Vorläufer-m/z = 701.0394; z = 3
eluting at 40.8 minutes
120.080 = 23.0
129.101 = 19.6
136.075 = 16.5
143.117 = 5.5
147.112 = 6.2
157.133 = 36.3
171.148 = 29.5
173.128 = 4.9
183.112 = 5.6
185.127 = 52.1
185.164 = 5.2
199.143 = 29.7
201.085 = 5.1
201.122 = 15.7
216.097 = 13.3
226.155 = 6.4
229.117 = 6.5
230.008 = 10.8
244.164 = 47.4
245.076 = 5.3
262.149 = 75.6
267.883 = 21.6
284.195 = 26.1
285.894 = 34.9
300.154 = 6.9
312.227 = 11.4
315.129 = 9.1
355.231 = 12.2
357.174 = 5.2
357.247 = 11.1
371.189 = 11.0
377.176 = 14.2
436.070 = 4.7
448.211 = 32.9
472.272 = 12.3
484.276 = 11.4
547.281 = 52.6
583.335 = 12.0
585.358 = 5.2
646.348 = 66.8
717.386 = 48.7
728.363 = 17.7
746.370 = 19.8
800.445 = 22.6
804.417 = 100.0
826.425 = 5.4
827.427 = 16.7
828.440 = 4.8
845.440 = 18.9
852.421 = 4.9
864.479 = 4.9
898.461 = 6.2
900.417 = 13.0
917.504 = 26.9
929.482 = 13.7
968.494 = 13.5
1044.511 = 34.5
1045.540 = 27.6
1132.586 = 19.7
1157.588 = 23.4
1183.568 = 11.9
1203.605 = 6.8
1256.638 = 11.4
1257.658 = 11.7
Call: VVLMSDTVVLDESQLDLPK (prob. 99%)
Calculated monoisotopic mass: 2100.1024 Da | Intensity explained: 28%
Peak annotations: 129.101 y1-18, 147.112 y1, 171.148 a2, 199.143 b2, 226.155 y2-18, 244.164 y2, 312.227 b3, 357.174 int(QLD), 357.247 y3, 472.272 y4, 585.358 y5, 728.363 b7-18, 746.370 b7, 800.445 y7, 827.427 b8-18, 845.440 b8, 929.482 y8, 1044.511 y9, 1157.588 y10
Probable second peptide in the scan: AIVAEVNEAASGALSAVVADSR (3+, m/z 700.70): 185.127 b2, 262.149 y2, 284.195 b3, 355.231 b4, 377.176 y3, 448.211 y4, 484.276 b5, 547.281 y5, 646.348 y6, 717.386 y7, 804.417 y8, 826.425 b8, 917.504 y9, 968.494 b10, 1132.586 y12

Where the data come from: Taxon: Vibrio cholerae O1 biovar El Tor str. N16961. The sample: material: cell lysate immunoprecipitate; genotype: wild type with empty vector control; treatment: anti-FLAG pull-down; medium: LB; time: mid-log phase. The protease used was trypsin. Spectra were recorded on Q Exactive Plus using HCD fragmentation.